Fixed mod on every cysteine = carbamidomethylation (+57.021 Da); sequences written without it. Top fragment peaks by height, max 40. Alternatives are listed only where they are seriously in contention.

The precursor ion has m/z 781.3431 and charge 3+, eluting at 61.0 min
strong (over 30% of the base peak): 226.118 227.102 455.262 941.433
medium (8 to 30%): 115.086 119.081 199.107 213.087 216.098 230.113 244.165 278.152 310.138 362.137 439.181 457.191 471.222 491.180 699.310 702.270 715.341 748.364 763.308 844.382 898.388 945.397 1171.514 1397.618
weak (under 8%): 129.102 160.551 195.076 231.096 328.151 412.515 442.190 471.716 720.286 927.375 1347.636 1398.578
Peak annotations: y2 +PK 244.165, y4 +PN 455.262, y6 +ME 715.341, y7 +E 844.382, y8 +P 941.433, y8++ 471.222, y12 1397.618, y12++ 699.310, b2 +TQ 230.113, b6 720.286, b8 +PQ 945.397, y1-H2O 129.102, b2-NH3 213.087, b4-H2O 442.190, b6-H2O 702.270, b8-H2O 927.375, parent++ 1171.514, int EP-CO 199.107, int PQ 226.118, int EP 227.102, int TE 231.096, int PET-H2O 310.138, int PET 328.151, int TEM 362.137, int PETE 457.191, int TEME 491.180
Leading candidate: TQTEMEPQPETEPEMEPNPK (confidence 90%)
Molecular formula: C97H152N24O39S2; Calculated monoisotopic mass: 2341.0090 Da; Intensity explained: 80%; Cleavages seen: 8 of 19; Neutral mass: 2341.007 Da; Stretches of unproven order: T1-Q2, T3-E6, P7-Q8, P9-E12, M15-E16, P17-N18, P19-K20

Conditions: The sample material stems from Homo sapiens. Sample details: material: ejaculated spermatozoa. Enzymatic digestion was performed using trypsin. Frag. method: HCD.